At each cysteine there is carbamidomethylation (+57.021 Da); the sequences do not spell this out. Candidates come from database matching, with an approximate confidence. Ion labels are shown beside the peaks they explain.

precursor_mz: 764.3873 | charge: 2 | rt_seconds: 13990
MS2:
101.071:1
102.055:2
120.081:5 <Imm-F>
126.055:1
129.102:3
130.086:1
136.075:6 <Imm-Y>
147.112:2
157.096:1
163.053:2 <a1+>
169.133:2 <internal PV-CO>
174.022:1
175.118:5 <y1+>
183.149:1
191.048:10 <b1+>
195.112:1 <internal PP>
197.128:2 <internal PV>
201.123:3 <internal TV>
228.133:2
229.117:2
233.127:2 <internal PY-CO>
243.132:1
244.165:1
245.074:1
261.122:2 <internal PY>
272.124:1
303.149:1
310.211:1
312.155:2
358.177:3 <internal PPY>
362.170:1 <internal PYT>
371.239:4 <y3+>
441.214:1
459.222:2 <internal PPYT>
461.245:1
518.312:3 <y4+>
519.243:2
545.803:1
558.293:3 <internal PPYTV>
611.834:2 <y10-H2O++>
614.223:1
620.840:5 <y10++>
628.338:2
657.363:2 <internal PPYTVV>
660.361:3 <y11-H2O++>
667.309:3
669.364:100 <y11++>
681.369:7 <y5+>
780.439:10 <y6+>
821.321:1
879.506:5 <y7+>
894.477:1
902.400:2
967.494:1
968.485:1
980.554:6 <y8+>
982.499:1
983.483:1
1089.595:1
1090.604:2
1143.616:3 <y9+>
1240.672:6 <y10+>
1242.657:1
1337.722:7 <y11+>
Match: [+43.0058]-M[+15.9949]PPYTVVYFPVR
Confidence in the match: 99%
Chemical formula: C73H106N16O18S; Monoisotopic mass: 1526.7592 Da; Error: +0.6 ppm; Explained intensity: 81%; Protein: Glutathione S-transferase P (GSTP1, P09211); Position in protein: 1-12; Observed mass: 1526.760 Da; Residues whose order the peaks leave open: P10-V11

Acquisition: Material from Homo sapiens was analysed. The proteins had been digested by trypsin. Fragmentation | HCD.